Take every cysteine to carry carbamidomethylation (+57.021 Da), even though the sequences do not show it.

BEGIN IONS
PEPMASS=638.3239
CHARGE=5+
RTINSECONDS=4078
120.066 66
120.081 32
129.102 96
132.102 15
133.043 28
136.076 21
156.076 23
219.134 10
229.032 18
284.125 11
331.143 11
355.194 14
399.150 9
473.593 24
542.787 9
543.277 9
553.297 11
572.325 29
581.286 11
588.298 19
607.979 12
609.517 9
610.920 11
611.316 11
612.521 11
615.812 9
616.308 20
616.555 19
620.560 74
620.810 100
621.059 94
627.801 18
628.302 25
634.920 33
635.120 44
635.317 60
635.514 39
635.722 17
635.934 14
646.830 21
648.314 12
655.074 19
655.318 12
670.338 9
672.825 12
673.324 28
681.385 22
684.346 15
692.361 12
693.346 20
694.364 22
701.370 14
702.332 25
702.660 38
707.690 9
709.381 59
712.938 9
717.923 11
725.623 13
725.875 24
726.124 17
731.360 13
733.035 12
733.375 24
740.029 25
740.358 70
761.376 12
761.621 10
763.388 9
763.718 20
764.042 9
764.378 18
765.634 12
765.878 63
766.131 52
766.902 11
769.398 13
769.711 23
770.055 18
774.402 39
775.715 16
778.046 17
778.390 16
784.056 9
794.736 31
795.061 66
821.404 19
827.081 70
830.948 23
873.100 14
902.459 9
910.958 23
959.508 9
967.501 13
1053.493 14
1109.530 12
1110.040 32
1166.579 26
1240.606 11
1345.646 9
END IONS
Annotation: 681.39 (y10++) | 473.59 (y11+++) | 774.40 (y12++) | 830.95 (y13++) | 910.96 (y14++) | 967.50 (y15++) | 694.36 (y16+++) | 775.72 (y18+++) | 794.74 (y19+++) | 827.08 (y20+++) | 572.33 (b5) | 709.38 (b6) | 355.19 (b6++) | 627.80 (b11++) | 684.35 (b12++) | 701.37 (y11-NH3++) | 765.88 (y12-NH3++) | 902.46 (y14-NH3++) | 692.36 (b6-NH3) | 634.92 (precursor-NH3^5) | 284.13 (int(PGE)) | 331.14 (int(CGI)) | 399.15 (int(PGED)) | 120.08 (immonium F) | 133.04 (immonium C(cam)) | 628.30 (b11++ iso1) | 635.12 (precursor-NH3^5 iso1) | 635.32 (precursor-NH3^5 iso2) | 635.51 (precursor-NH3^5 iso3)
Leading candidate: KCGIIHPGEDFLCLEGKEFNRRIRNE (very likely)
PTMs: only the fixed ones; Monoisotopic mass: 3186.5815 Da; Explained intensity: 34%; Backbone bonds with an ion: 11 of 25; Protein: Plasma membrane calcium-transporting ATPase 2 (ATP2B2, Q01814); Precursor neutral mass: 3186.583 Da

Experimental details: Sample species: Homo sapiens. The digesting enzyme was Lys-N. Fragmentation: HCD; instrument: Orbitrap Eclipse.